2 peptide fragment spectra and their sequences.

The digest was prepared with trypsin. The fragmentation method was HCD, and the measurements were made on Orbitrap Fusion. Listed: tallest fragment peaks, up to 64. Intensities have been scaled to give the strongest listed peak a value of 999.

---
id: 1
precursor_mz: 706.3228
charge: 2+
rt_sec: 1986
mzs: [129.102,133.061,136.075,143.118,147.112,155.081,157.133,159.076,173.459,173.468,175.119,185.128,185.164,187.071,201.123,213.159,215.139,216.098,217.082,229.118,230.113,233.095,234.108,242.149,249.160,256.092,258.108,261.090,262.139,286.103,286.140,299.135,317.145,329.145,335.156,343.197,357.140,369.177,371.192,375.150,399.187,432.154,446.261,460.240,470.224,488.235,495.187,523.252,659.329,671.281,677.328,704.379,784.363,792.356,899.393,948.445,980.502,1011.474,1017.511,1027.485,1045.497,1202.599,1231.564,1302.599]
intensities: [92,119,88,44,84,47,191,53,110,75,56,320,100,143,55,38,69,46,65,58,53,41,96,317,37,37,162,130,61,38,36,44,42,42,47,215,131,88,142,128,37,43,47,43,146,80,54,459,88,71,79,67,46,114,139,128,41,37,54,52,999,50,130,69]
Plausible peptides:
  ASDTIISAASC[+57.0215]TTN, probability 99%
Elemental formula: C55H94N16O25S | Monoisotopic mass: 1410.6297 Da | Intensity explained: 16% | Termini: one end was not made by the enzyme
Peaks accounted for:
133.061	y1 +N
234.108	y2 +T
335.156	y3 +T
495.187	y4 +C[+57.0215]
159.076	b2 +AS
375.150	b4 +DT
488.235	b5 +I
216.098	y2-H2O
217.082	y2-NH3
317.145	y3-H2O
256.092	b3-H2O
357.140	b4-H2O
470.224	b5-H2O
460.240	a5

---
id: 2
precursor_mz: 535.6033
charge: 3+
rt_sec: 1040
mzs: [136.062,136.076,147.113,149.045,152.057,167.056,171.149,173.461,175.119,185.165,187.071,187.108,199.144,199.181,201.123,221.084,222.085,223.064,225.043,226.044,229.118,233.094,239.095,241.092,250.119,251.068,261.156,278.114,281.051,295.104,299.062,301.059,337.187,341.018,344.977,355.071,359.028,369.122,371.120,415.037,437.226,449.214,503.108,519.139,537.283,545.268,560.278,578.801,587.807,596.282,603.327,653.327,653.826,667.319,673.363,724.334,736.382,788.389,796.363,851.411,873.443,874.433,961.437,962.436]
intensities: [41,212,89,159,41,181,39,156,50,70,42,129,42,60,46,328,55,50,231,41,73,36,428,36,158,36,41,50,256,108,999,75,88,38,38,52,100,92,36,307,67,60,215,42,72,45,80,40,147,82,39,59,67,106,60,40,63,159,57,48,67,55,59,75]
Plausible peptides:
  EGLMTTVHSTTATQK, probability 90%
Elemental formula: C66H113N19O25S | Monoisotopic mass: 1603.7876 Da | Intensity explained: 11% | Termini: one end was not made by the enzyme
Peaks accounted for:
147.113	y1 +K
736.382	y7
873.443	y8 +H
437.226	y8++
537.283	y10++ +TV
587.807	y11++ +T
653.327	y12++ +M
187.071	b2 +EG
578.801	y11-H2O++
851.411	b8-H2O
653.826	y12++ isotope